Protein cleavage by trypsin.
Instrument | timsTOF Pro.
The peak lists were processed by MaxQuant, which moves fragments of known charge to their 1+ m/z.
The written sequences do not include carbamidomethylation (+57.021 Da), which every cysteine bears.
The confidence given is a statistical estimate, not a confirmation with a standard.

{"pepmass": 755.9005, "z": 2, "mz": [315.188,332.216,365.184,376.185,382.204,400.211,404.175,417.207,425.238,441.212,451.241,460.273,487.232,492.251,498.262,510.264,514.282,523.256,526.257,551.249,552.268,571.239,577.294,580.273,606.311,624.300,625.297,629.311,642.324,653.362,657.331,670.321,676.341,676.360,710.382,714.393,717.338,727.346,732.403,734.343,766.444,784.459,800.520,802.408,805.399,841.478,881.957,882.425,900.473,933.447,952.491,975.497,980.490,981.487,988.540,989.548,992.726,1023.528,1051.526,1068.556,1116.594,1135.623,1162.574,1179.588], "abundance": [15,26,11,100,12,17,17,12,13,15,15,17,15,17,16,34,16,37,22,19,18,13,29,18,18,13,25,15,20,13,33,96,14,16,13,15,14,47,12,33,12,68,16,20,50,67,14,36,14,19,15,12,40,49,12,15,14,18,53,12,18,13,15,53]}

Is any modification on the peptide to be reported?
No.

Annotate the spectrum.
[(332.216, "y3"), (460.273, "y4"), (784.459, "y8"), (841.478, "y9"), (988.540, "y10"), (1135.623, "y11"), (376.185, "b3"), (523.256, "b4"), (670.321, "b5"), (727.346, "b6"), (980.490, "b9"), (1051.526, "b10"), (1179.588, "b11"), (514.282, "y5-NH3"), (766.444, "y8-H2O"), (1162.574, "b11-NH3"), (952.491, "a9"), (1023.528, "a10")]

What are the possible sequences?
FVEFFGPGVAQLSI
Conf.: almost certain, 99%

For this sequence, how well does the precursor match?
The calculated m/z equals 755.9007; accordingly, the error equals -0.2 ppm.